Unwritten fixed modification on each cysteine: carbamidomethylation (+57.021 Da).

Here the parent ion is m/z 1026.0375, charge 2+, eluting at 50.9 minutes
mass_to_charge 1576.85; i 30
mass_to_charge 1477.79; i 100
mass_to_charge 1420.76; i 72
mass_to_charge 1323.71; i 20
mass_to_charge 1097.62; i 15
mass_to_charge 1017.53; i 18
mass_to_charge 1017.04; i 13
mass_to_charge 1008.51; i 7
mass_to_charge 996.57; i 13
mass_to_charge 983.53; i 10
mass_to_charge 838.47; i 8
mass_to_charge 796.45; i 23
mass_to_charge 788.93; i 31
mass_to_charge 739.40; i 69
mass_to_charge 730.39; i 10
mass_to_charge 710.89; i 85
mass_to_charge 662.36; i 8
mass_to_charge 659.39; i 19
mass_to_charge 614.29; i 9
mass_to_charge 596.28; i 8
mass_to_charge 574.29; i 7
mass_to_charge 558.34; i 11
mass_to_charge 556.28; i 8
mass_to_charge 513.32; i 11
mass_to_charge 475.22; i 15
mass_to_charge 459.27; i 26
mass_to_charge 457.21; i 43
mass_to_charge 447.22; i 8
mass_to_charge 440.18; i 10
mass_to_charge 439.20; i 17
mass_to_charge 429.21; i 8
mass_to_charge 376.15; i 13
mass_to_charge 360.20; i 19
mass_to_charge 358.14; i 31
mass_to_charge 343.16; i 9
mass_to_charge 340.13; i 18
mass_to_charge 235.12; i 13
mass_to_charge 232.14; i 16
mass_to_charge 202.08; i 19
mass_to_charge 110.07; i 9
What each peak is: 232.14 [y2], 360.20 [y3], 459.27 [y4], 558.34 [y5], 659.39 [y6], 796.45 [y7], 996.57 [y9], 1097.62 [y10], 1323.71 [y12], 662.36 [y12++], 1420.76 [y13], 710.89 [y13++], 1477.79 [y14], 739.40 [y14++], 1576.85 [y15], 788.93 [y15++], 838.47 [y16++], 202.08 [b2], 376.15 [b4], 475.22 [b5], 574.29 [b6], 730.39 [y14-H2O++], 358.14 [b4-H2O], 457.21 [b5-H2O], 556.28 [b6-H2O], 614.29 [b7-NH3], 447.22 [a5], 1017.53 [prec-NH3++], 110.07 [imm(H)]
Best candidate: NSSSVVGPPETSLHTVVQGR (high)
Modified residues: none | Elemental formula: C86H143N27O31 | Monoisotopic mass: 2050.0443 Da | Error: +7.9 ppm | Backbone bonds with an ion: 14 of 19 | Protein match: F-box only protein 42 (FBXO42, Q6P3S6) | Position in protein: 666-685 | Species: Homo sapiens | Measured neutral mass: 2050.060 Da | Residues the ladder does not order: N1-S2, P9-E10, S12-L13, G19-R20

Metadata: The material is from Homo sapiens. The peptide ions were fragmented by HCD.